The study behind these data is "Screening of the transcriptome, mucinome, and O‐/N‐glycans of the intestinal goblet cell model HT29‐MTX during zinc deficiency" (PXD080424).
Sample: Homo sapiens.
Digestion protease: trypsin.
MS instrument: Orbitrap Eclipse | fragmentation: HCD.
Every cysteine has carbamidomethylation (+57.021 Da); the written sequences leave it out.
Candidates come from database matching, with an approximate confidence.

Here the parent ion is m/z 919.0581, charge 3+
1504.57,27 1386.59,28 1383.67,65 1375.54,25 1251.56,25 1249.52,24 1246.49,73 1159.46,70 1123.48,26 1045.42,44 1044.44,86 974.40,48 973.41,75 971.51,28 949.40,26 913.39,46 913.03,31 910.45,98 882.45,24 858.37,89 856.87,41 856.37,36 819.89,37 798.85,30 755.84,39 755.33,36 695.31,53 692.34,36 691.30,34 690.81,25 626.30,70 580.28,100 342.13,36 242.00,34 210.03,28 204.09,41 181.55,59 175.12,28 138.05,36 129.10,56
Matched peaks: 175.12 (y_1); 580.28 (y_4); 695.31 (y_5); 858.37 (y_6); 973.41 (y_7); 1044.44 (y_8); 1159.46 (y_9); 1246.49 (y_10); 1375.54 (y_11); 1504.57 (y_12); 910.45 (b_7); 1251.56 (b_10); 626.30 (b_10^2); 690.81 (b_11^2); 755.33 (b_12^2); 798.85 (b_13^2); 856.37 (b_14^2); 949.40 (b_16^2); 882.45 (a_7); 913.39 (prec-NH3^3); 342.13 (PED internal); 755.84 (b_12^2 M+1); 856.87 (b_14^2 M+1)
Putative peptide: KMHDRLEPEDEESDADYDYQNR
Certainty: 99%
Molecular formula: C113H167N33O46S
Calculated monoisotopic mass: 2754.1464 Da
Intensity explained: 64%
Bond coverage: 11 of 21
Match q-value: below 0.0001
Protein's organism: Homo sapiens